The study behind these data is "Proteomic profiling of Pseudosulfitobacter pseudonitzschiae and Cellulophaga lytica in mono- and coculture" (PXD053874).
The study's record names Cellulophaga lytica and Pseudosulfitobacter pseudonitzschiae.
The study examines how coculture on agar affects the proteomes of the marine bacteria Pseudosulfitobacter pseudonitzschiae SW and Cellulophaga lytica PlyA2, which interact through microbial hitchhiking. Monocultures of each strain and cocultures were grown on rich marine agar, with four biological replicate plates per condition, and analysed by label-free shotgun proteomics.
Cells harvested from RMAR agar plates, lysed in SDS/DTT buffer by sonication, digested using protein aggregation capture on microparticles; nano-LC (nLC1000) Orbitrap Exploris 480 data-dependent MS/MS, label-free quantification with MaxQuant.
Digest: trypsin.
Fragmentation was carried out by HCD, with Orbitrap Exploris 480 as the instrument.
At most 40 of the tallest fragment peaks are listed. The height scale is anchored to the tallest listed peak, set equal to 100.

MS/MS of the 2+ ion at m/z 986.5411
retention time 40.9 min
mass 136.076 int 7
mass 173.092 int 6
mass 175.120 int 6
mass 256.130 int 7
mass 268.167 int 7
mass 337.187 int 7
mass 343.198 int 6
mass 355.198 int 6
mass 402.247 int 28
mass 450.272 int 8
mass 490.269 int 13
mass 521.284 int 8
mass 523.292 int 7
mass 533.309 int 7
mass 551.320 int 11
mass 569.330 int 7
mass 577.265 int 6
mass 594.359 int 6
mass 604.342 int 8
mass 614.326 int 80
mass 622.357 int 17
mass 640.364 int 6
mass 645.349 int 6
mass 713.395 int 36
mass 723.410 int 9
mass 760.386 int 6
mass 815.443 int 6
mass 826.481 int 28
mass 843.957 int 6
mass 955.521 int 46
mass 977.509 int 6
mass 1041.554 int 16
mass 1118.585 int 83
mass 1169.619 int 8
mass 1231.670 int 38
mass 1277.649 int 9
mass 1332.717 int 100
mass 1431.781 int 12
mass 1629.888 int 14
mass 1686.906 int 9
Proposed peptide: ATIGPTVTLYEIVPDAGVR
Match confidence: 0.99
Calculated mass: 1971.0677 Da; Precursor mass error: -0.0 ppm; Explained intensity: 81%; Bond coverage: 13 of 18; Protein match: Cell division protein FtsK/SpoIIIE (Celly_3034, F0RDA9); Position in protein: 358-376; Measured neutral mass: 1971.068 Da
Peaks accounted for:
y12+ 1332.72
y10+ 1118.59
y6+ 614.33
y9+ 955.52
y11+ 1231.67
y7+ 713.40
y4+ 402.25
y8+ 826.48
b7-H2O+ 622.36
y15+ 1629.89
y13+ 1431.78
y16+ 1686.91
b8-H2O+ 723.41
GPT internal 256.13
b3-H2O+ 268.17
b6-H2O+ 523.29
immonium Y 136.08
y15++ 815.44
b4+ 343.20
y16++ 843.96
y1+ 175.12
b7+ 640.36
b2+ 173.09
GPTV internal 355.20